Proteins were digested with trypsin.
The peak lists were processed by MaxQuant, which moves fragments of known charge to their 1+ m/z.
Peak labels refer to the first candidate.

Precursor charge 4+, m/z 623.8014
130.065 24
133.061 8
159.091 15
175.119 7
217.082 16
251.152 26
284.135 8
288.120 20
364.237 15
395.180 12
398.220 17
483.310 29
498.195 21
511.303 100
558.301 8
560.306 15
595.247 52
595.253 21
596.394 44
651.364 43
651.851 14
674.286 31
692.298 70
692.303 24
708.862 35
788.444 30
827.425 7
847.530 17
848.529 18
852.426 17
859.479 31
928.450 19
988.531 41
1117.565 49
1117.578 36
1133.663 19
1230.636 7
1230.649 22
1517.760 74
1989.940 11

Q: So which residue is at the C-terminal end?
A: Arginine, i.e. R.

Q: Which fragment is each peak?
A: [(175.12, "y1 +R"), (788.44, "y6"), (859.48, "y7 +A"), (988.53, "y8 +E"), (1117.57, "y9 +E"), (1230.65, "y10 +L"), (708.86, "y12(2+) +DA"), (1517.76, "y13 +T"), (852.43, "y14(2+) +W"), (498.20, "b5"), (595.25, "b6 +P"), (692.30, "b7 +P"), (395.18, "b8(2+) +P"), (674.29, "b7-H2O"), (217.08, "TD internal"), (288.12, "TDA internal"), (159.09, "imm. W")]

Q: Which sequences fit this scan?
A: SDSHAPPPWTDALEEAHYVITR
Conf.: 0.99
Could also be: -

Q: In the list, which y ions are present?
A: y1, y6, y7, y8, y9, y10, y12, y13 and y14.